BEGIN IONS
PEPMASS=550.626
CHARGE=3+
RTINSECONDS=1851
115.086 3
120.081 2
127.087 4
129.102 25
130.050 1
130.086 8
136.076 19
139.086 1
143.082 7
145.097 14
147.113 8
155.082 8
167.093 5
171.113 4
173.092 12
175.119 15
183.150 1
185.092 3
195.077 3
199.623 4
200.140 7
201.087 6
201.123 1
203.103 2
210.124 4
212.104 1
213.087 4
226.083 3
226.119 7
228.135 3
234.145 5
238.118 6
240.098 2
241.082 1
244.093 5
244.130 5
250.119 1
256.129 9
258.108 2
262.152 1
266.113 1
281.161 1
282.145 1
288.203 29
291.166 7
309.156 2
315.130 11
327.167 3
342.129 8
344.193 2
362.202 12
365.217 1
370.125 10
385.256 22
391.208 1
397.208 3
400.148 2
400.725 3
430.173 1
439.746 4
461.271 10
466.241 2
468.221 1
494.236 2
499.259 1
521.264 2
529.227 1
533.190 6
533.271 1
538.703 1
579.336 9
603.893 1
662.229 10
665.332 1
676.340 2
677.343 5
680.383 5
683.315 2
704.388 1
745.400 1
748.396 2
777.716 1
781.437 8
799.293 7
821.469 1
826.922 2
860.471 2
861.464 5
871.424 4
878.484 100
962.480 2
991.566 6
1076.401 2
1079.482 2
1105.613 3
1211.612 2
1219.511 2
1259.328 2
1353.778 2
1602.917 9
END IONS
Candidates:
1. ATTAAENLPTTH(+57.02)PIR	0.90
Modifications: carbamidomethylation on H12
Theoretical neutral mass: 1648.8533 Da
Bond coverage: 10 of 14
Precursor neutral mass: 1648.856 Da
Peaks accounted for: [(175.119, "y1 +R"), (288.203, "y2 +I"), (385.256, "y3 +P"), (579.336, "y4 +H(+57.02)"), (680.383, "y5 +T"), (781.437, "y6 +T"), (878.484, "y7 +P"), (439.746, "y7++"), (991.566, "y8 +L"), (1105.613, "y9 +N"), (173.092, "b2 +AT"), (860.471, "y7-H2O"), (861.464, "y7-NH3"), (155.082, "b2-H2O"), (256.129, "b3-H2O"), (327.167, "b4-H2O"), (145.097, "a2"), (115.086, "AA-CO internal"), (143.082, "AA internal"), (185.092, "TT-H2O internal"), (200.140, "NL-CO internal"), (201.087, "AE internal"), (203.103, "TT internal"), (226.083, "EN-H2O internal"), (226.119, "TAA-H2O internal"), (228.135, "NL internal"), (244.093, "EN internal"), (244.130, "TAA internal"), (315.130, "AEN internal"), (494.236, "PTTH(+57.02) internal")]

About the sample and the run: The biological material was derived from Schistosoma mansoni. Sample details: material: esophageal fragment; time: adult, 45 days after mouse infection. The digestion used trypsin.